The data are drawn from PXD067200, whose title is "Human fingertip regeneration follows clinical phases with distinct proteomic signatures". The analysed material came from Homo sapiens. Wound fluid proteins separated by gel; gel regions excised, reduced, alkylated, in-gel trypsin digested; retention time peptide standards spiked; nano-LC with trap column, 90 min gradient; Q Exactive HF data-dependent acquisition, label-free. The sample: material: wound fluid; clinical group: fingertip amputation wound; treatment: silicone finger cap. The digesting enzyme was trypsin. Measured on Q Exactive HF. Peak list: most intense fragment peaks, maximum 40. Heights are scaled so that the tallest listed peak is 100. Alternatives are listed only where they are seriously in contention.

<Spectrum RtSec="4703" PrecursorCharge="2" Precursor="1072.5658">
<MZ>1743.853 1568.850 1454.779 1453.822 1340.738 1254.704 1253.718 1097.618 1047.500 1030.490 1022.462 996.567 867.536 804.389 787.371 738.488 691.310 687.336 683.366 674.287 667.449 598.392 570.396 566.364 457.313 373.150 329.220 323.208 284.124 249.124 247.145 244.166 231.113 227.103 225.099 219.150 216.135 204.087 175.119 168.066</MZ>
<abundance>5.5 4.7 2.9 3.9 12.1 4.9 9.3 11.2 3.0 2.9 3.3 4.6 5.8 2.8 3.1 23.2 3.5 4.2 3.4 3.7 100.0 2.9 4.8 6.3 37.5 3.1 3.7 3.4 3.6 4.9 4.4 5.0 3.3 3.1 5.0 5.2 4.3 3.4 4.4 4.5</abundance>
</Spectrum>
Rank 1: VFSNGADLSGVTEEAPLKLS[Dehydrated]K
Estimated confidence: strong, 90%
Chemical formula: C95H154N24O32
Calculated mass: 2143.1161 Da
Precursor error: +0.4 ppm
Matched intensity: 77%
Source protein: Alpha-1-antitrypsin (SERPINA1, P01009)
Protein positions: 335-355
Organism: Homo sapiens
Precursor neutral mass: 2143.117 Da
Order taken from the database: V1-F2, S3-A6, G10-V11, S20-K21
Ion assignments:
  216.135 y(2)
  219.150 a(2)
  247.145 b(2)
  329.220 y(3)
  457.313 y(4)
  570.396 y(5)
  667.449 y(6)
  674.287 b(7)-NH3
  691.310 b(7)
  738.488 y(7)
  787.371 b(8)-NH3
  804.389 b(8)
  867.536 y(8)
  996.567 y(9)
  1030.490 b(11)-NH3
  1047.500 b(11)
  1097.618 y(10)
  1253.718 y(12)
  1340.738 y(13)
  1453.822 y(14)
  1568.850 y(15)